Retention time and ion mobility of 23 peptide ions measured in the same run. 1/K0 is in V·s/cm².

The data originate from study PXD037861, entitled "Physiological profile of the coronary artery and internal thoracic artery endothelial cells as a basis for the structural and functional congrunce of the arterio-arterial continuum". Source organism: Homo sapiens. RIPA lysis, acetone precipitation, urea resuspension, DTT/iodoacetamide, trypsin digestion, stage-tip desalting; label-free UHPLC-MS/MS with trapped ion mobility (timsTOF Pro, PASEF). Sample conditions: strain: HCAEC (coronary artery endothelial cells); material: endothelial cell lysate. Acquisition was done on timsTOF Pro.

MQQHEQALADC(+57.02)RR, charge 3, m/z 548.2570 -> 1/K0 0.863, RT 7.7 min
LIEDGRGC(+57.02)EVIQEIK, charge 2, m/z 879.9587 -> 1/K0 1.136, RT 21.0 min
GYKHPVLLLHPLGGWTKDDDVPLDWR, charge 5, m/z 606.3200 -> 1/K0 0.974, RT 32.2 min
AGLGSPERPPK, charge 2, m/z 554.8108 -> 1/K0 0.928, RT 9.0 min
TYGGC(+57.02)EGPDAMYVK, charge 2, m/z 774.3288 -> 1/K0 1.039, RT 17.2 min
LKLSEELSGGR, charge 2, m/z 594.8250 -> 1/K0 0.957, RT 16.0 min
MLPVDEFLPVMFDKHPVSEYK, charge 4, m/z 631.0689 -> 1/K0 0.938, RT 39.0 min
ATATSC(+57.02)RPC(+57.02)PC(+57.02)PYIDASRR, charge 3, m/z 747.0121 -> 1/K0 0.934, RT 13.4 min
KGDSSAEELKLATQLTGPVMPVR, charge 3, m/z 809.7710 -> 1/K0 1.058, RT 29.9 min
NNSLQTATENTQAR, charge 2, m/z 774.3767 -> 1/K0 1.037, RT 10.4 min
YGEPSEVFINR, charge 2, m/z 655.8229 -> 1/K0 0.963, RT 21.1 min
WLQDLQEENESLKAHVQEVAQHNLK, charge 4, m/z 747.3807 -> 1/K0 0.991, RT 30.0 min
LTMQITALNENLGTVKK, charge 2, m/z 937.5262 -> 1/K0 1.250, RT 27.0 min
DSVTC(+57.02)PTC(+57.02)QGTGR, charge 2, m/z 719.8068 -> 1/K0 0.983, RT 9.0 min
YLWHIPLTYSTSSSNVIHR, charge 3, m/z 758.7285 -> 1/K0 1.033, RT 30.1 min
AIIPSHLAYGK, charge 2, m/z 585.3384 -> 1/K0 0.949, RT 18.5 min
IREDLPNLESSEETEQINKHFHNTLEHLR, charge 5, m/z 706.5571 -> 1/K0 0.975, RT 27.5 min
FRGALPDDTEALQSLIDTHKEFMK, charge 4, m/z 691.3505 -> 1/K0 0.962, RT 34.0 min
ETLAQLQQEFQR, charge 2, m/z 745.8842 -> 1/K0 1.032, RT 28.5 min
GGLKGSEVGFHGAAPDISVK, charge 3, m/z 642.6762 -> 1/K0 0.981, RT 19.4 min
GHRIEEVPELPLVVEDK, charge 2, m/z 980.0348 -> 1/K0 1.187, RT 26.6 min
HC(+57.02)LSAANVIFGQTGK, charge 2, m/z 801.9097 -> 1/K0 1.074, RT 22.9 min
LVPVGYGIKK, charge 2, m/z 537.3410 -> 1/K0 0.942, RT 15.2 min